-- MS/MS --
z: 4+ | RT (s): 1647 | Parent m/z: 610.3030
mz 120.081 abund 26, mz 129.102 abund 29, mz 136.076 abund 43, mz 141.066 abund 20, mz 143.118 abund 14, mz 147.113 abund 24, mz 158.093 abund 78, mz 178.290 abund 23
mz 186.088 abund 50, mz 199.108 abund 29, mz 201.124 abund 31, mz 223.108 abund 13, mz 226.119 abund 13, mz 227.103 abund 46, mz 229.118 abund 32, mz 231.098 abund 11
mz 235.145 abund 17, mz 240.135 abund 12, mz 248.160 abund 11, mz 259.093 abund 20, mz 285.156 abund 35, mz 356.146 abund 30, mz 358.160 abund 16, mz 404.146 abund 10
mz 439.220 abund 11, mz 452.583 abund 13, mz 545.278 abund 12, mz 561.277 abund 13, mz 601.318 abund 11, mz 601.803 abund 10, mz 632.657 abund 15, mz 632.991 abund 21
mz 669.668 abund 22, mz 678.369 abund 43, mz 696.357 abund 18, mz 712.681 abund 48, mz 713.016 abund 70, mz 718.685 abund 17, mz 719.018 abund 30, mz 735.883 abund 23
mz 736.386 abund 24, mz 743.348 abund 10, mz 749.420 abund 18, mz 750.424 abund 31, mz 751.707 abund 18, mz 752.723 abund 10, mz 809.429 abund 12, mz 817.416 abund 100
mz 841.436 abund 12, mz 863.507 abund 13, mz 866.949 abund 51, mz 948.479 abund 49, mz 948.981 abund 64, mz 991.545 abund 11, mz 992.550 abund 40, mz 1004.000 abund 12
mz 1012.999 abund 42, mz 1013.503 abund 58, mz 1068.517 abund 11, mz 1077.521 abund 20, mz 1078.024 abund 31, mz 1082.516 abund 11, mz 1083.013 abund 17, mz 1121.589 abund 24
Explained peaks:
147.113 → y1
439.220 → y3
696.357 → y6
678.369 → y11++
452.583 → y11+++
735.883 → y12++
817.416 → y13++
545.278 → y13+++
866.949 → y14++
948.479 → y15++
632.657 → y15+++
1012.999 → y16++
1077.521 → y17++
718.685 → y17+++
751.707 → y18+++
186.088 → b2
285.156 → b3
129.102 → y1-H2O
1004.000 → y16-H2O++
1068.517 → y17-H2O++
158.093 → a2
201.124 → internal TV
229.118 → internal VE
231.098 → internal EE-CO
259.093 → internal EE
358.160 → internal VEE
120.081 → Imm-F
136.076 → Imm-Y
632.991 → y15+++ isotope
719.018 → y17+++ isotope
736.386 → y12++ isotope
948.981 → y15++ isotope
1013.503 → y16++ isotope
1078.024 → y17++ isotope
Interpretation: NAVEEYVYDFRDKLGTVYEK, probability 99%
Elemental formula: C111H164N26O36; Calculated monoisotopic mass: 2437.1802 Da; Intensity explained: 63%; Bonds covered: 11 of 19; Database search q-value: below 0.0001; Protein match: Heat shock 70 kDa protein 4L (Hspa4l, P48722); Organism: Mus musculus; Residues the ladder does not order: N1-A2, F10-L14, G15-V17, Y18-E19

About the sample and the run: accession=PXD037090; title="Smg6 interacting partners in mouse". The analysed material came from Mus musculus. Experimental condition: material: chromatoid body from testis; genotype: control (Smg6 floxed, Ngn3-Cre negative); extract: DDX4 immunoprecipitation (chromatoid body isolation). The proteins were cleaved with trypsin. Recorded with HCD fragmentation (instrument: LTQ Orbitrap Elite).